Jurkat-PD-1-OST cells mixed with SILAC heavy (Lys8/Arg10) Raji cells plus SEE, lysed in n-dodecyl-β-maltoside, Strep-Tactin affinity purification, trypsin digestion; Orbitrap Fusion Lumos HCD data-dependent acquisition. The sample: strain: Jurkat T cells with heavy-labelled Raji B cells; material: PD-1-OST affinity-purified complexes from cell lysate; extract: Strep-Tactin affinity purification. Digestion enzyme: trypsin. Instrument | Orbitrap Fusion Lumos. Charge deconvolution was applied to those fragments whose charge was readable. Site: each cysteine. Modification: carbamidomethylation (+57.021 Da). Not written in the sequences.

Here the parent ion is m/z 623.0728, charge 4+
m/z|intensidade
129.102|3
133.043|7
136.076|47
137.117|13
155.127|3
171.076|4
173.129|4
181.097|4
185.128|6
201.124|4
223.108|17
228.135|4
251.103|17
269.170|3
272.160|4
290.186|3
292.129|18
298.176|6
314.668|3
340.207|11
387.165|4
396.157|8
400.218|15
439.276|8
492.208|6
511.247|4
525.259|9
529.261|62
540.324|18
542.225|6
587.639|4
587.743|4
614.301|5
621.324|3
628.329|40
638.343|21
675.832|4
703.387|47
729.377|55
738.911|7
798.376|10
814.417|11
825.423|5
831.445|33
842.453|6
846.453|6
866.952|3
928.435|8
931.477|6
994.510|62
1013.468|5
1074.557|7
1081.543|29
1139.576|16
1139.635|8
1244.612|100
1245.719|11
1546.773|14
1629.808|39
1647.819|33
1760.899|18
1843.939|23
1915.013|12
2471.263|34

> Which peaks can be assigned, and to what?
133.043 imm(C(cam)), 173.129 VT-CO internal, 185.128 y1, 201.124 VT internal, 272.160 y2, 298.176 PVT internal, 314.668 y5^2, 400.218 y3, 511.247 y4-H2O, 525.259 b4, 529.261 y4, 587.639 b15^3, 621.324 b16^3, 628.329 y5, 638.343 b5, 675.832 b11^2, 729.377 y6, 738.911 y13^2, 798.376 b6, 842.453 y7, 846.453 y15^2, 931.477 b16^2, 1013.468 b8, 1139.635 y10, 1546.773 b13, 1629.808 b14-H2O, 1647.819 b14, 1760.899 b15, 1843.939 b16-H2O

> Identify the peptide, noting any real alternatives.
K[Label:13C(6)15N(2)]CEVLCSQSNK[Label:13C(6)15N(2)]PVTLTVEQSR[Label:13C(6)15N(4)]
Confidence: 99%
Other contenders: none

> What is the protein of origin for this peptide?
Transmembrane 9 superfamily member 4 (TM9SF4, Q92544), residues 99 to 119.

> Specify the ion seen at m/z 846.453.
It is y15^2 at m/z 846.453: the last 15 residues (SQSNKPVTLTVEQSR), charge 2+.

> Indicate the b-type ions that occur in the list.
b4, b5, b6, b8, b11, b13, b14, b15 and b16.